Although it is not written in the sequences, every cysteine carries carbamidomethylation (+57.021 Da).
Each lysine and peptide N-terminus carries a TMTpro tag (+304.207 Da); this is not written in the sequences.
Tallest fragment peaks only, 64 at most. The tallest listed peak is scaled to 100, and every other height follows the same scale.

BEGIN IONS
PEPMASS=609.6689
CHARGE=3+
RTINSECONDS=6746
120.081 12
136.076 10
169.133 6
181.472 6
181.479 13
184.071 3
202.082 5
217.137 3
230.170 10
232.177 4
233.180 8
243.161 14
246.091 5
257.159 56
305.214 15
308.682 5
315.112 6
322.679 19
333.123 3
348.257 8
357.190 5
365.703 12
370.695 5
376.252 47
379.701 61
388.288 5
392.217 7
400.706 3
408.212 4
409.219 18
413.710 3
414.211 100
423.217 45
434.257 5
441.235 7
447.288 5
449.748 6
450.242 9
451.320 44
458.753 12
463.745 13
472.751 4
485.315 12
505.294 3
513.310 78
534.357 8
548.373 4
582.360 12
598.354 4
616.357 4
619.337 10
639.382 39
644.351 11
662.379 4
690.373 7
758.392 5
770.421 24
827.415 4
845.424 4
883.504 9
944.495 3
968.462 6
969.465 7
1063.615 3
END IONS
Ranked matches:
#1 AHMNSVLMGMK, confident
Modified residues: only the fixed ones; Molecular formula: C66[13C]14H137N17[15N]4O20S3; Calculated monoisotopic mass: 1825.9862 Da; Precursor error: -0.7 ppm; Share of listed intensity explained: 72%; Bond coverage: 10 of 10; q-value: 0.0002; Precursor neutral mass: 1825.985 Da; Stretches of unproven order: none
Fragment assignments: 184.071 [internal NS-H2O]; 202.082 [internal NS]; 246.091 [internal MN]; 257.159 [b2²⁺]; 305.214 [whole tag]; 315.112 [internal MNS-H2O]; 322.679 [b3²⁺]; 333.123 [internal MNS]; 348.257 [a1]; 370.695 [b4-H2O²⁺]; 376.252 [b1]; 379.701 [b4²⁺]; 414.211 [b5-H2O²⁺]; 423.217 [b5²⁺]; 451.320 [y1]; 463.745 [b6-H2O²⁺]; 472.751 [b6²⁺]; 485.315 [a2]; 513.310 [b2]; 582.360 [y2]; 616.357 [a3]; 639.382 [y3]; 644.351 [b3]; 758.392 [b4]; 770.421 [y4]; 827.415 [b5-H2O]; 845.424 [b5]; 883.504 [y5]; 944.495 [b6]

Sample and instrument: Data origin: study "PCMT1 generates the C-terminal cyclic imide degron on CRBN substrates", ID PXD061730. Species listed for the study: Homo sapiens and Mus musculus. Sample details: run type: fraction series; material: hippocampus; tmt channels: wild type and Crbn knockout mice (4 each); fraction: 10. Protease for the digest: trypsin. The fragmentation method was HCD, and the measurements were made on Orbitrap Eclipse.